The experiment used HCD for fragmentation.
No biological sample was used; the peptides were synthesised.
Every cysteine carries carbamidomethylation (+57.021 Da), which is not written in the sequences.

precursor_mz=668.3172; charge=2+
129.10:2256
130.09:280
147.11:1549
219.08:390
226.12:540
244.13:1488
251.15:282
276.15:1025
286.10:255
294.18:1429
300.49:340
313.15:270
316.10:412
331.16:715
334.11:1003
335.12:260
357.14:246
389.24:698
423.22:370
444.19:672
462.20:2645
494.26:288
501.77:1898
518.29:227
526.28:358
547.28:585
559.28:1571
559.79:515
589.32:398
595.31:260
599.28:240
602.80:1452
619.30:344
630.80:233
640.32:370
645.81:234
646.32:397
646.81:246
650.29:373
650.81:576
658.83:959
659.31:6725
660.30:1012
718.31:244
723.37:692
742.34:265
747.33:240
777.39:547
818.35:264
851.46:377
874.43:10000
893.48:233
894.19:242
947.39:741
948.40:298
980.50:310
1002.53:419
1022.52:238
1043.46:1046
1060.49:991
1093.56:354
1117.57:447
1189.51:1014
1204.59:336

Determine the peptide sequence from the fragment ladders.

The uncharged mass of the precursor at m/z 668.3172 (2+) is 1334.620 Da.

The y ladder begins at 19.018 (water plus a proton) and is read from the C-terminus:
y1 147.11: +128.09 = K
y2 276.15: +129.04 = E
y3 389.24: +113.09 = L/I
y4 518.29: +129.05 = E
y5 589.32: +71.03 = A
y7 777.39: +188.07 = a gap that may be G + M, or S + T (this step gives no order)
y8 874.43: +97.04 = P
y9 1002.53: +128.10 = K
y10 1117.57: +115.04 = D
y11 1204.59: +87.02 = S
Going from the last y ion to the whole peptide (MH+): 131.04 = M

b series from the N-terminal end, starting value H+ (1.007):
b2 219.08: +218.07 = a gap that may be A + M(+15.99), or M + S (this step gives no order)
b3 334.11: +115.03 = D
b4 462.20: +128.09 = K
b ion 747.33: +285.13 = a gap that may be E + R, or V + W (this step gives no order)
b ion 1060.49: +313.16 = a gap, left open
Mass difference, last b ion to MH+ minus H2O: 257.13 = a gap that may be A + W, or E + K (this step gives no order)

Partial sequence: MSDKP[188.07 Da]AELEK. L stands for leucine or isoleucine, which have the same mass.

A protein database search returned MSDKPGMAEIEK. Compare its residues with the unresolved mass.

188.07 Da is GM, whose residues add up to 188.062.
The whole peptide comes to 1334.621 Da, against 1334.620 measured.

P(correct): 0.99
Peak annotations:
* 147.11 = y1 +K
* 276.15 = y2 +E
* 389.24 = y3 +I
* 518.29 = y4 +E
* 589.32 = y5 +A
* 777.39 = y7 +GM
* 874.43 = y8 +P
* 1002.53 = y9 +K
* 501.77 = y9^2+
* 1117.57 = y10 +D
* 559.28 = y10^2+
* 1204.59 = y11 +S
* 602.80 = y11^2+
* 219.08 = b2 +MS
* 334.11 = b3 +D
* 462.20 = b4 +K
* 747.33 = b7 +PGM
* 818.35 = b8 +A
* 947.39 = b9 +E
* 1060.49 = b10 +I
* 1189.51 = b11 +E
* 129.10 = y1-H2O
* 130.09 = y1-NH3
* 316.10 = b3-H2O
* 444.19 = b4-H2O
* 1043.46 = b10-NH3
* 659.31 = precursor-H2O^2+
* 244.13 = internal-DK
* 313.15 = internal-SDK-H2O
* 331.16 = internal-SDK